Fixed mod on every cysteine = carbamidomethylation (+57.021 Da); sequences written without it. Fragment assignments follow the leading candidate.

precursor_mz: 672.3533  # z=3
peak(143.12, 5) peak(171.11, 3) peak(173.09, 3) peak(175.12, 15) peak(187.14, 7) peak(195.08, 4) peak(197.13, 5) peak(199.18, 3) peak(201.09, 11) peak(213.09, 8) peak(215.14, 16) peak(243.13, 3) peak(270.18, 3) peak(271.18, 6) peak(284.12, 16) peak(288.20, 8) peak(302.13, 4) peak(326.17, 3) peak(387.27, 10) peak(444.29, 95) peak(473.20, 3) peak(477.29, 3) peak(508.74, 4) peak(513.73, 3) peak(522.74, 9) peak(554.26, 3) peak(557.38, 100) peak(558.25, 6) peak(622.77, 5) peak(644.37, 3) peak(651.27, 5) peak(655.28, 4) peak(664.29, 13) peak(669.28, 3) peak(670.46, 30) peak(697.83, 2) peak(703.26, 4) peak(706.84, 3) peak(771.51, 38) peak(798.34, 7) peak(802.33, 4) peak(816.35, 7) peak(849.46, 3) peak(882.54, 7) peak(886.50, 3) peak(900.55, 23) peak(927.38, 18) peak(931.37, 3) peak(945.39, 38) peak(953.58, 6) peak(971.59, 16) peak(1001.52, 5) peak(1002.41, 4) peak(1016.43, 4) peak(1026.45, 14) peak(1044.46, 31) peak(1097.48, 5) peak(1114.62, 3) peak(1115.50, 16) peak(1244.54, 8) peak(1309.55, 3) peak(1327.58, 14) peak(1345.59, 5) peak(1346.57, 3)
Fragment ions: 175.12 -> y1+; 288.20 -> y2+; 387.27 -> y3+; 444.29 -> y4+; 557.38 -> y5+; 670.46 -> y6+; 771.51 -> y7+; 900.55 -> y8+; 971.59 -> y9+; 243.13 -> b2+; 554.26 -> b5+; 669.28 -> b6+; 816.35 -> b7+; 945.39 -> b8+; 473.20 -> b8++; 1044.46 -> b9+; 522.74 -> b9++; 1115.50 -> b10+; 558.25 -> b10++; 1244.54 -> b11+; 622.77 -> b11++; 1345.59 -> b12+; 271.18 -> y2-NH3+; 882.54 -> y8-H2O+; 953.58 -> y9-H2O+; 477.29 -> y9-H2O++; 651.27 -> b6-H2O+; 798.34 -> b7-H2O+; 927.38 -> b8-H2O+; 1026.45 -> b9-H2O+; 513.73 -> b9-H2O++; 1097.48 -> b10-H2O+; 1327.58 -> b12-H2O+; 664.29 -> b12-H2O++; 215.14 -> a2+; 143.12 -> VA-CO internal; 171.11 -> VA internal; 173.09 -> AE-CO internal; 201.09 -> AE internal; 270.18 -> IGV internal; 284.12 -> AET-H2O internal; 302.13 -> AET internal
First choice: EISSHDFEVAETLIGVLR
ID confidence: near certain, 99%
Mods: none
Chemical formula: C89H143N23O30
Theoretical neutral mass: 2014.0371 Da
Matched intensity: 88%
Cleavages seen: 14 of 17
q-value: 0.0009
Peptide ends: one end was not made by the enzyme

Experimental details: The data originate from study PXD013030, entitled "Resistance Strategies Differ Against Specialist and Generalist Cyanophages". Recorded for this sample: organism: Synechococcus; treatment: cyanophage infection. Proteins were digested with trypsin. The measurements used Q Exactive as the mass spectrometer and HCD for fragmentation.